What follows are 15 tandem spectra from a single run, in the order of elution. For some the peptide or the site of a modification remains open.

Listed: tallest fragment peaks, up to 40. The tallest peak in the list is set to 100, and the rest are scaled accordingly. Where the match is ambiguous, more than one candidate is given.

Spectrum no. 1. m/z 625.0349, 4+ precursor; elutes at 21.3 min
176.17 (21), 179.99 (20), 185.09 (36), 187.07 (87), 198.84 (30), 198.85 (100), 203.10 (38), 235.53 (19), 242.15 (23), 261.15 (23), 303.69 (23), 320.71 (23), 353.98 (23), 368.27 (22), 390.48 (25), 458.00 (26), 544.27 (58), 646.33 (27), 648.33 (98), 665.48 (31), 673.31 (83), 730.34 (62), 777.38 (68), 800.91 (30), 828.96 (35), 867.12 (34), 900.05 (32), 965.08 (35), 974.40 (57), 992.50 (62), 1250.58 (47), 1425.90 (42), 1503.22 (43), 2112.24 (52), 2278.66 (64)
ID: KNDSVEGEDATTEESKESSVNGGK (0.90)
Share of listed intensity explained: 37%
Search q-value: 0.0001
Organism: Schistosoma mansoni
Fragment annotation: y3 261.15, y7 648.33, y8 777.38, y10 992.50, y12 1250.58, b5 544.27, b6 673.31, b7 730.34, b9 974.40

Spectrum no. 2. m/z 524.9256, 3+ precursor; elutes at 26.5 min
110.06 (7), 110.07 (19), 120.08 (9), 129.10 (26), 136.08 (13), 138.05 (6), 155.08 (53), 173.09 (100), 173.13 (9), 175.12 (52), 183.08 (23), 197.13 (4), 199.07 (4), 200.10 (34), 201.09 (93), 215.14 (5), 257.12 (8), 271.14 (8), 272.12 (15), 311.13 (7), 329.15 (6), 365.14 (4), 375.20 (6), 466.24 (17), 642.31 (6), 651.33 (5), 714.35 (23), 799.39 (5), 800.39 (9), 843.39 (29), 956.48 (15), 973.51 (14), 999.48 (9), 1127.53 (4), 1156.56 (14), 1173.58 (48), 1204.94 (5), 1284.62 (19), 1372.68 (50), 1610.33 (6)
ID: AEAQAEIEAERAER (0.90)
Share of listed intensity explained: 71%
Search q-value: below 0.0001
Fragment annotation: y1 175.12, y3 375.20, y8 973.51, y10 1173.58, y11^2 651.33, y12 1372.68, b2 201.09, b3 272.12, y6-NH3 714.35, y7-NH3 843.39, y8-NH3 956.48, y10-NH3 1156.56, y11-NH3 1284.62, b2-H2O 183.08, a2 173.09, internal AQ 200.10, internal AQA 271.14, internal EAQ-H2O 311.13, internal EAQ 329.15

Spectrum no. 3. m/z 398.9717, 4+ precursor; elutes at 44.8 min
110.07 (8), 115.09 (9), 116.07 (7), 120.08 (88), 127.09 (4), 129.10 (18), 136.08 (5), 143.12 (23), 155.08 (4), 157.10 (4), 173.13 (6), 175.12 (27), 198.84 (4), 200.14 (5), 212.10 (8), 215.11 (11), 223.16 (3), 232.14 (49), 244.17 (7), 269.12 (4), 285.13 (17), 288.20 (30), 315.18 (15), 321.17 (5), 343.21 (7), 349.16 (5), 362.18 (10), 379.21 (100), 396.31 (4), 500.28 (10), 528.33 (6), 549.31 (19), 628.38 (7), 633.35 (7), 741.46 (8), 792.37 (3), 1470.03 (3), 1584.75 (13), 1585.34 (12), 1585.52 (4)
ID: GGPHKVGPNLSGLFGR (0.90)
Share of listed intensity explained: 64%
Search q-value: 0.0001
Fragment annotation: y1 175.12, y2 232.14, y3 379.21, y5 549.31, b3 212.10, b4 349.16, b7 633.35, y2-NH3 215.11, y3-NH3 362.18, a4 321.17, internal GP-CO 127.09, internal VG-CO 129.10, internal GP 155.08, internal VG 157.10, internal GPN 269.12, H immonium 110.07, F immonium 120.08

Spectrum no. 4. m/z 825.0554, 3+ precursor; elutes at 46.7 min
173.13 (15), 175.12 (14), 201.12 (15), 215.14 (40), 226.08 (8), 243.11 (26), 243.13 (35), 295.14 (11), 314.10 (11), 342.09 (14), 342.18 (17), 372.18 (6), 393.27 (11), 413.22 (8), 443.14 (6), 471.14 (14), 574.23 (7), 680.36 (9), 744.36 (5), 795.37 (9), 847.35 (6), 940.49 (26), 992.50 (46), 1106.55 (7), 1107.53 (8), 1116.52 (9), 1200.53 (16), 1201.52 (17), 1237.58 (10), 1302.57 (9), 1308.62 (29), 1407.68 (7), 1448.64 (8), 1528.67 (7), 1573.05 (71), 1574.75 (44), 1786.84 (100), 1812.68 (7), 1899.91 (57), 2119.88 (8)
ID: LEESDIPDFDRSEPVGTGQPER (0.90)
Share of listed intensity explained: 44%
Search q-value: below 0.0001
Organism: Schistosoma mansoni
Fragment annotation: y1 175.12, y7 744.36, y9 940.49, y14 1574.75, y17 1899.91, b2 243.13, b3 372.18, b5 574.23, b16 1786.84, y8-H2O^2 413.22, a2 215.14

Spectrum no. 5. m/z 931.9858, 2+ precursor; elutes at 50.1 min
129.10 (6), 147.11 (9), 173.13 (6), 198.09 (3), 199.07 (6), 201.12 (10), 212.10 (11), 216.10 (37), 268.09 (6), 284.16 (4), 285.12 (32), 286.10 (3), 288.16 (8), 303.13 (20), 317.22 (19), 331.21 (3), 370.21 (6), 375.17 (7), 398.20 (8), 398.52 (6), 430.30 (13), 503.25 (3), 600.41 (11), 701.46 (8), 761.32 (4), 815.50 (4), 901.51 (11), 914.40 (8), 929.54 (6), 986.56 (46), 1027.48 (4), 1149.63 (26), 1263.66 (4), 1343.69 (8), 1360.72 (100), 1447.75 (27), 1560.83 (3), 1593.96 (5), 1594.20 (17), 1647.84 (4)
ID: SQSLSPNYGNNTGIIGLK (0.99)
Share of listed intensity explained: 85%
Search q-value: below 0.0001
Organism: Schistosoma mansoni
Fragment annotation: y1 147.11, y3 317.22, y4 430.30, y6 600.41, y7 701.46, y8 815.50, y9 929.54, y10 986.56, y11 1149.63, y12 1263.66, y13 1360.72, y14 1447.75, y15 1560.83, b2 216.10, b3 303.13, b5 503.25, y1-H2O 129.10, y13-NH3 1343.69, b2-H2O 198.09, b2-NH3 199.07, b3-H2O 285.12, b3-NH3 286.10, b4-H2O 398.20, internal SL-CO 173.13, internal SL 201.12, internal PN 212.10, internal SLS 288.16, internal PNY 375.17

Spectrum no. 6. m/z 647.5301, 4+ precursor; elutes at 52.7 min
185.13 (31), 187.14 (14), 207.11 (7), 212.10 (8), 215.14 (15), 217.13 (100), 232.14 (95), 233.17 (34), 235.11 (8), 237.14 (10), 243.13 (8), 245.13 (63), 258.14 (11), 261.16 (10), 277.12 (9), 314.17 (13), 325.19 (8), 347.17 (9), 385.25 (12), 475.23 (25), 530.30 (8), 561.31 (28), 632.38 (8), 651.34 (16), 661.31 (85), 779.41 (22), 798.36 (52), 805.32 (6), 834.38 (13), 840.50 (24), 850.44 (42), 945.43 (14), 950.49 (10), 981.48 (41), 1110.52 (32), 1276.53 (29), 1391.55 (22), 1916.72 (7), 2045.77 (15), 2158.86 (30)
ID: ALPFIEC[Carbamidomethyl]NNHDGNC[Carbamidomethyl]FHWQDGR (0.99)
Share of listed intensity explained: 65%
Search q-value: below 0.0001
Fragment annotation: y2 232.14, y3 347.17, y4 475.23, y5 661.31, y6 798.36, y7 945.43, y10 1276.53, y11 1391.55, y15 1916.72, y16 2045.77, y17 2158.86, b2 185.13, internal IE-CO 215.14, internal PF-CO 217.13, internal FI-CO 233.17, internal IE 243.13, internal PF 245.13, internal FI 261.16

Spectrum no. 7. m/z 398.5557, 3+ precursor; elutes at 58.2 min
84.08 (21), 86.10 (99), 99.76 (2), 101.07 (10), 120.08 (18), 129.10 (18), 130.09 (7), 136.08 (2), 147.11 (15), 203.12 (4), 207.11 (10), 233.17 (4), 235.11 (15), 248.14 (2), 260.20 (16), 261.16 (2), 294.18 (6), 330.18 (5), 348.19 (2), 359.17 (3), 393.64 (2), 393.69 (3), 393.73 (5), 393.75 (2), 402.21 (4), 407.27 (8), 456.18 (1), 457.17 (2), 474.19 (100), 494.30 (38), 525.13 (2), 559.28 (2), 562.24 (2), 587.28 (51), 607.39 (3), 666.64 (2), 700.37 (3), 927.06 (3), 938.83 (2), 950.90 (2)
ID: SRDDLLSFLK (0.99)
Share of listed intensity explained: 89%
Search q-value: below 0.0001
Fragment annotation: y1 147.11, y2 260.20, y3 407.27, y4 494.30, y5 607.39, b3 359.17, b4 474.19, b5 587.28, b6 700.37, y1-H2O 129.10, y1-NH3 130.09, b4-H2O 456.18, b4-NH3 457.17, a5 559.28, internal SF-CO 207.11, internal FL-CO 233.17, internal SF 235.11, internal FL 261.16, internal LSF-H2O 330.18, internal LSF 348.19, K-NH3 immonium 84.08, L/I immonium 86.10, F immonium 120.08

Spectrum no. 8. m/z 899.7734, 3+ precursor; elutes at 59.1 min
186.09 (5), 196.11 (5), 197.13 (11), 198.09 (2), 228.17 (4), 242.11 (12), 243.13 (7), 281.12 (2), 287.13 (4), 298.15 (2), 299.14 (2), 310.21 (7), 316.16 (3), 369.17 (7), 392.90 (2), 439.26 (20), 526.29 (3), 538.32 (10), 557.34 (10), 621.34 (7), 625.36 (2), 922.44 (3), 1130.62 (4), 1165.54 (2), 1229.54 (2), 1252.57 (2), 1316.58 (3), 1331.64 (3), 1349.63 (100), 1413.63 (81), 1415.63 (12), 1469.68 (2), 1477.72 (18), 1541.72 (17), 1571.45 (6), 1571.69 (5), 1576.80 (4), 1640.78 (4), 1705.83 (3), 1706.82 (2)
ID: GTTGQSSPVIEVKPSFC[Carbamidomethyl]WDSM[Oxidation]LVR (0.90)
Share of listed intensity explained: 78%
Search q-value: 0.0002
Organism: Schistosoma mansoni
Fragment annotation: y5 621.34, y7 922.44, y9 1229.54, y10 1316.58, y11 1413.63, y12 1541.72, y13 1640.78, y5-CH4SO 557.34, y9-CH4SO 1165.54, y10-CH4SO 1252.57, y11-CH4SO 1349.63, y12-CH4SO 1477.72, y13-CH4SO 1576.80, y14-CH4SO 1705.83, b3-H2O 242.11, b4-H2O 299.14, internal TGQ 287.13, internal PVI 310.21, internal PVIE 439.26, internal PVIEV 538.32

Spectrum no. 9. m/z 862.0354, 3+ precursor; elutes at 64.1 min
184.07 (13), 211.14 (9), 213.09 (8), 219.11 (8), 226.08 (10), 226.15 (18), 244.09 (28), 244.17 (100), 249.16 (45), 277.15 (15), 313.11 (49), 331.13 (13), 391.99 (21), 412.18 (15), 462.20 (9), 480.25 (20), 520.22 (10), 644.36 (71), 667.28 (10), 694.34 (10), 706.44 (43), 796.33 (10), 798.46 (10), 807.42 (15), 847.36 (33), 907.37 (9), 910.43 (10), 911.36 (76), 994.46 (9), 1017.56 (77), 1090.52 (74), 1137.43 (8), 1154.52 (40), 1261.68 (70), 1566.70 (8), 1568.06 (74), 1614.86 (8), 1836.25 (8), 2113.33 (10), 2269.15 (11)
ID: IYGAEEEDM[Oxidation]TQFPM[Oxidation]FQFEDPK (0.90)
Share of listed intensity explained: 31%
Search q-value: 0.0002
Organism: Schistosoma mansoni
Fragment annotation: y2 244.17, y7 910.43, y9 1154.52, b2 277.15, b8 907.37, y2-H2O 226.15, y9-CH4SO 1090.52, b10-H2O 1137.43, a2 249.16, internal QFPM[Oxidation] 520.22, internal PM[Oxidation]FQFE 796.33
Likely also present: FAQDPFPLYPGETLK, 2+, precursor 861.94. Ions: b2 219.11, b4 462.20, y6 644.36, y7 807.42, y9 1017.56, y11 1261.68

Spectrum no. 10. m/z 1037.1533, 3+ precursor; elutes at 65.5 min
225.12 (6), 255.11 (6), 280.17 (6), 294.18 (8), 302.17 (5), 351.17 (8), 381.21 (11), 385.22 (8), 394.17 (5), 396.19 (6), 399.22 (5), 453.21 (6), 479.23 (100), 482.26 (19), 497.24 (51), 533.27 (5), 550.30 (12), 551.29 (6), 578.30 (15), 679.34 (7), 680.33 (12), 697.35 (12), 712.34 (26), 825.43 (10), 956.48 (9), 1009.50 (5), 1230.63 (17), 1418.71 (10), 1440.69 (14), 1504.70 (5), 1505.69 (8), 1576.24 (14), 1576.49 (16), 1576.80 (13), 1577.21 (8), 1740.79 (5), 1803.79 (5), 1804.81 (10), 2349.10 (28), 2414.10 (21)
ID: [Gln->pyro-Glu]-QIGNTVTPTVTFTM[Oxidation]DGDKM[Oxidation]TMLTESTFK (0.85) / [Gln->pyro-Glu]-QIGNTVTPTVTFTM[Oxidation]DGDKMTM[Oxidation]LTESTFK (0.05)
The doubt is over which residue is modified.
Share of listed intensity explained: 56%
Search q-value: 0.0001
Organism: Schistosoma mansoni
Fragment annotation for the first candidate: y2 294.18, y4 482.26, y7 825.43, y8 956.48, y13 1504.70, b2 225.12, b4 396.19, b5 497.24, b7 697.35, y21-CH4SO 2349.10, b5-H2O 479.23, b6-H2O 578.30, b7-H2O 679.34, b7-NH3 680.33, internal TVT 302.17, internal TVTP 399.22, y13 isotope 1505.69

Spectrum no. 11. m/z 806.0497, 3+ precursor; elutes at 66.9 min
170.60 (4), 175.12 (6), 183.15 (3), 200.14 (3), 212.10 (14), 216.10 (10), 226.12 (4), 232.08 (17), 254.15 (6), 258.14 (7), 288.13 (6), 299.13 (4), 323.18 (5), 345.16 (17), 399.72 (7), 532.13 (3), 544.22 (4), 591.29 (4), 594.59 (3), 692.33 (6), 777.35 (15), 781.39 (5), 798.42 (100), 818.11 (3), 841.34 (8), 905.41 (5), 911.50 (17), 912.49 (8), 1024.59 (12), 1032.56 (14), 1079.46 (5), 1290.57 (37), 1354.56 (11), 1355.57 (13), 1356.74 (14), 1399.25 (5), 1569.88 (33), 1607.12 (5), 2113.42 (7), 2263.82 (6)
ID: AC[Carbamidomethyl]LVSLGFTIPNSSQGEADFM[Oxidation]R (0.60)
Fragment annotation: y1 175.12, y7 841.34, y12 1354.56, b2 232.08, b3 345.16, y5-CH4SO 591.29, y7-CH4SO 777.35, y8-CH4SO 905.41, y12-CH4SO 1290.57, y12 isotope 1355.57
Likely also present: AIC[Carbamidomethyl]ILNHPIPNIKNALSSQIIIPQNQVGR, 4+, precursor 806.20. Ions: y7 798.42, y8 911.50, y9 1024.59, b9 1032.56, b12 1356.74

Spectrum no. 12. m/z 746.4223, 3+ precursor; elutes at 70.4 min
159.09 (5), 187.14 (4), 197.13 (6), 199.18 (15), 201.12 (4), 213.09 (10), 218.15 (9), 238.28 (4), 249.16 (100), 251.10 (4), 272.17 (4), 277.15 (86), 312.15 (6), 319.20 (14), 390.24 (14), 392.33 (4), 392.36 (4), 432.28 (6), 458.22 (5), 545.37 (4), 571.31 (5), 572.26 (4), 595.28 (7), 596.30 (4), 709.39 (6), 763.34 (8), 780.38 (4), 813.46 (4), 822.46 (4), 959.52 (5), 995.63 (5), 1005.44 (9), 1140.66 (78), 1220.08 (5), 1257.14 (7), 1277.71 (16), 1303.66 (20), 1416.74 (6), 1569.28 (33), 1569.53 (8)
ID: LYILSGEALHPNIAEALITAK (0.90)
Share of listed intensity explained: 61%
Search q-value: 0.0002
Organism: Schistosoma mansoni
Fragment annotation: y2 218.15, y3 319.20, y4 432.28, y5 545.37, y11 1140.66, y12 1277.71, b2 277.15, b3 390.24, y2-NH3 201.12, a2 249.16

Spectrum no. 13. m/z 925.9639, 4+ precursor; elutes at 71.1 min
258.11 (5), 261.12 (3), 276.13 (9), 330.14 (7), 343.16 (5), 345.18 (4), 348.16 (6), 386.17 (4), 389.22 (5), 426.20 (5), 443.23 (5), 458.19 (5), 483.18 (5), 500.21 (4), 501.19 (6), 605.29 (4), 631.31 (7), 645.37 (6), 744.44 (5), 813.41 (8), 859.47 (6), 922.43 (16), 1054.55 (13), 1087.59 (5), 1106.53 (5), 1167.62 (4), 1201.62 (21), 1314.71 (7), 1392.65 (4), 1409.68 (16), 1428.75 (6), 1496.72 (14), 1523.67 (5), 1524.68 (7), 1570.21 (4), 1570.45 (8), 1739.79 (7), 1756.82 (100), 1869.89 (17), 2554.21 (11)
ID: TSSGANIFGALKGAVDGGLDIPYSPSRFPGYNQESK (0.90)
Share of listed intensity explained: 67%
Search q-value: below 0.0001
Organism: Schistosoma mansoni
Fragment annotation: y5 605.29, y8 922.43, y12 1409.68, y13 1496.72, y15 1756.82, y16 1869.89, y20^2 1106.53, y24 2554.21, b7 631.31, y3-H2O 345.18, y12-NH3 1392.65, y15-NH3 1739.79, b3-H2O 258.11, b5-H2O 386.17, b6-H2O 500.21, b6-NH3 501.19, internal PY 261.12, internal FGA 276.13, internal SGAN 330.14, internal GAVD 343.16, internal PYS 348.16, internal IFGA 389.22

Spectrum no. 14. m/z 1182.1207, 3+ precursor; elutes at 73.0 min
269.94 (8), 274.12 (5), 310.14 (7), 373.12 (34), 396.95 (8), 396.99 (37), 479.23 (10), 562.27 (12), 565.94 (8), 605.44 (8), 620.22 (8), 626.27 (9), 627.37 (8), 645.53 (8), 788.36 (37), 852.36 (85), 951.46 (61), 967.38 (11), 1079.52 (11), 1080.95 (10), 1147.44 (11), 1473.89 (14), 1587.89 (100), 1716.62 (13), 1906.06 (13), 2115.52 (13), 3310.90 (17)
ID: IC[Carbamidomethyl]LSFDFIC[Carbamidomethyl]DGEPDC[Carbamidomethyl]PDEYDEDPEM[Oxidation]C[Carbamidomethyl]TAK (0.60)
Fragment annotation: y4 479.23, y5 626.27, y7 852.36, y8 967.38, b2 274.12, y5-CH4SO 562.27, y7-CH4SO 788.36, internal PDC[Carbamidomethyl] 373.12, internal PDEYD 620.22

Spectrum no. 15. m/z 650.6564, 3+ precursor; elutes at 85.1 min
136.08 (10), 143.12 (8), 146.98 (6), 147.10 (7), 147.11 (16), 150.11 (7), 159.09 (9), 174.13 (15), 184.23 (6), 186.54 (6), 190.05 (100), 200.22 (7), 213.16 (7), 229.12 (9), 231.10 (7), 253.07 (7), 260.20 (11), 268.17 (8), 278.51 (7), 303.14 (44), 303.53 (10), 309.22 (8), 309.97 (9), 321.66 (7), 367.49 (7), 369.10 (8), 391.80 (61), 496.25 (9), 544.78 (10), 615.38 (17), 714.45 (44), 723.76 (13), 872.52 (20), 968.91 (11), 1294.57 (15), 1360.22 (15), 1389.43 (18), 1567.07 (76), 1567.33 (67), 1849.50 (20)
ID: [Acetyl]-M[Oxidation]LATEMDLDSAVQQVLK (0.90)
Share of listed intensity explained: 34%
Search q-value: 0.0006
Organism: Schistosoma mansoni
Fragment annotation: y1 147.11, y2 260.20, y5 615.38, y6 714.45, y8 872.52, b1 190.05, b2 303.14

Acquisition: The sample is from Schistosoma mansoni. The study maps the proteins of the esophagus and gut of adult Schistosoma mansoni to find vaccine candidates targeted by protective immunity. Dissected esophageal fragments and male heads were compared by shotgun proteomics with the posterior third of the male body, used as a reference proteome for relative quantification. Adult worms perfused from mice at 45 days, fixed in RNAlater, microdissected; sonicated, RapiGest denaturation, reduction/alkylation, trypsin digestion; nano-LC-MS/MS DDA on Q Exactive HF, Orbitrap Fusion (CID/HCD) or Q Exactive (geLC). Sample details: material: esophageal fragment; time: adult, 45 days after mouse infection. enzyme=trypsin.